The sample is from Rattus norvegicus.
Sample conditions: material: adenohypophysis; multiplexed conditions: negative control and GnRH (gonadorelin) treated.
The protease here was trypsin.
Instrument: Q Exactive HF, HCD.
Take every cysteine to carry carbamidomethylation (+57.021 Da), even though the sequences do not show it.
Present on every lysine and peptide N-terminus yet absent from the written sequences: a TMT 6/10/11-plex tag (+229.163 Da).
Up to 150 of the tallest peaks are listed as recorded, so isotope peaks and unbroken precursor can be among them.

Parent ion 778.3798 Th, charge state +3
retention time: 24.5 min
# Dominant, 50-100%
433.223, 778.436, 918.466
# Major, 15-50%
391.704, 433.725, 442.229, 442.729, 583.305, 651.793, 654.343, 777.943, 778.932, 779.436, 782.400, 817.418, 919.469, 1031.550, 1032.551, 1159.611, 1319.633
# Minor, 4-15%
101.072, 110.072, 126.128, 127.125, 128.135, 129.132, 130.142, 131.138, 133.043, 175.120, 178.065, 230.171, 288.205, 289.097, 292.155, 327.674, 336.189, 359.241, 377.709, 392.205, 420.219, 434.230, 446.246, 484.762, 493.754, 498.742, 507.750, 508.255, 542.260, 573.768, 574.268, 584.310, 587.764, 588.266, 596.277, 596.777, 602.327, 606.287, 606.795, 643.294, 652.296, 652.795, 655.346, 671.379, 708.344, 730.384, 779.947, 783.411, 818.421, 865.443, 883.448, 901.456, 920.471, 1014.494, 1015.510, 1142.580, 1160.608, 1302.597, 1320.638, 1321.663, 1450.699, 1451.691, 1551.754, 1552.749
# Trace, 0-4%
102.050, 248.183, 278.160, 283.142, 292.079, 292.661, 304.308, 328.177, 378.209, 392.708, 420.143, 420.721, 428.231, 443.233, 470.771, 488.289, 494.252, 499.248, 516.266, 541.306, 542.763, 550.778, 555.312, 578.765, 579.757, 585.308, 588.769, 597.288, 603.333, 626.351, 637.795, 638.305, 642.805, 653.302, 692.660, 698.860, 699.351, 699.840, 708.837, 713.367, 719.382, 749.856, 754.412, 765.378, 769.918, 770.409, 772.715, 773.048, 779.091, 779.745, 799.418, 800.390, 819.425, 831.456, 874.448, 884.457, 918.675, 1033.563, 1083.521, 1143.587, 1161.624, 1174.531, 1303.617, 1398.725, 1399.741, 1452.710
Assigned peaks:
y1 175.120
y2 288.205
y3 359.241
y4 488.289
y5 602.327
y6 730.384
y7 817.418
y8 918.466
y9 1031.550
y10 1159.611
y11 1319.633
b2 446.246
b3 583.305
b3++ 292.155
b4 654.343
b4++ 327.674
b5 782.400
b5++ 391.704
b6 883.448
b6++ 442.229
b7 1014.494
b7++ 507.750
b8 1174.531
b8++ 587.764
b9++ 651.793
b10++ 708.344
y5-H2O++ 292.661
y6-NH3 713.367
y7-NH3 800.390
y10-NH3 1142.580
b2-H2O 428.231
b5-NH3 765.378
b6-H2O 865.443
b6-H2O++ 433.223
b7-H2O++ 498.742
b8-H2O++ 578.765
b11-H2O++ 749.856
a3 555.312
a4 626.351
int CQ 289.097
int MC 292.079
imm Q 101.072
imm H 110.072
imm C(cam) 133.043
intact tag 230.171
tag reporter 126.128
tag reporter 127.125
tag reporter 128.135
tag reporter 129.132
tag reporter 130.142
tag reporter 131.138
b4++ isotope 328.177
b5++ isotope 392.205
b5++ 2nd isotope 392.708
b6-H2O++ isotope 433.725
b6-H2O++ 2nd isotope 434.230
b6++ isotope 442.729
b6++ 2nd isotope 443.233
b7-H2O++ isotope 499.248
b7++ isotope 508.255
b3 isotope 584.310
b3 2nd isotope 585.308
b8++ isotope 588.266
b8++ 2nd isotope 588.769
y5 isotope 603.333
b9++ isotope 652.296
b9++ 2nd isotope 652.795
b9++ 3rd isotope 653.302
b4 isotope 655.346
y7 isotope 818.421
y7 2nd isotope 819.425
b6 isotope 884.457
y8 isotope 919.469
y8 2nd isotope 920.471
y9 isotope 1032.551
y9 2nd isotope 1033.563
y10-NH3 isotope 1143.587
y10 isotope 1160.608
y11 isotope 1320.638
Sequence: SEHAQTMCQLTSQNEALR
Estimated confidence: almost certain, 99%
Mods: only the fixed ones
Elemental formula: C91[13C]4H158N29[15N]O34S2
Calculated monoisotopic mass: 2332.1103 Da
Precursor mass error: +3.1 ppm
Backbone bonds with an ion: 16 of 17
Residues whose order the peaks leave open: S1-E2